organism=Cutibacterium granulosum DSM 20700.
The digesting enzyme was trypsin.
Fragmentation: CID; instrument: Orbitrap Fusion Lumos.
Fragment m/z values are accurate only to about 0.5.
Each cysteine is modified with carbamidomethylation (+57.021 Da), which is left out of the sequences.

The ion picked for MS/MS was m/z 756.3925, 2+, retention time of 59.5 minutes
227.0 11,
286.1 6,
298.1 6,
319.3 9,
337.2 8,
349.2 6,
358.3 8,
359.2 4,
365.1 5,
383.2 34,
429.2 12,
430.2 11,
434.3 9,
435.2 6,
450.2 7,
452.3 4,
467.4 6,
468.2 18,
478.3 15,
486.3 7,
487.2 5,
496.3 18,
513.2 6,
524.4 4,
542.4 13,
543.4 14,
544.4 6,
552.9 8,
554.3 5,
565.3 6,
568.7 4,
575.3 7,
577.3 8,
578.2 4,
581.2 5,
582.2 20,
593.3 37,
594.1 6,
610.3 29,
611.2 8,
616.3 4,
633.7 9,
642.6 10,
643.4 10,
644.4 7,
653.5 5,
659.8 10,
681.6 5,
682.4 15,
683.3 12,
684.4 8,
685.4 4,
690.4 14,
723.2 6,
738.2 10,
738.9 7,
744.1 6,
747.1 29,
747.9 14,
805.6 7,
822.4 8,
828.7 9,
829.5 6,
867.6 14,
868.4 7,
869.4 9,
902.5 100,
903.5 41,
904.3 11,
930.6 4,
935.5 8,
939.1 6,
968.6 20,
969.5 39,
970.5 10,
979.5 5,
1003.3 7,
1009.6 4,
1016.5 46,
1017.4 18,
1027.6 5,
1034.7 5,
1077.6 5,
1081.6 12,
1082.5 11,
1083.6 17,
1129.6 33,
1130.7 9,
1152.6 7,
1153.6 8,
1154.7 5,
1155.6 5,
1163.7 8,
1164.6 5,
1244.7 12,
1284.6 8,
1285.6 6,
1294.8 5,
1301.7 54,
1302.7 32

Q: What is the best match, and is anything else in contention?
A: {"PIGDLNPDIVEMAK": "99%"}

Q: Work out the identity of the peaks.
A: 349.2: y3, 577.3: y5, 690.4: y6, 902.5: y8, 1016.5: y9, 1129.6: y10, 565.3: y10^2, 1244.7: y11, 1301.7: y12, 383.2: b4, 496.3: b5, 610.3: b6, 822.4: b8, 935.5: b9, 1034.7: b10, 1163.7: b11, 1284.6: y12-17, 365.1: b4-18, 593.3: b6-17, 478.3: y4 or b5-18, 594.1: b6-17 isotope, 611.2: b6 isotope, 903.5: y8 isotope, 1017.4: y9 isotope, 1130.7: y10 isotope, 1164.6: b11 isotope, 1285.6: y12-17 isotope, 1302.7: y12 isotope

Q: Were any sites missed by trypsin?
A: None present.

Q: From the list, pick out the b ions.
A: b4, b5, b6, b8, b9, b10 and b11.

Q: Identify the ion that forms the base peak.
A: Identity of m/z 902.5: y8 - the last 8 residues (PDIVEMAK), charge 1+.

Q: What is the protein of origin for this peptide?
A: Oxaloacetate decarboxylase (H641_04583, U1FCV3), residues 379 to 392.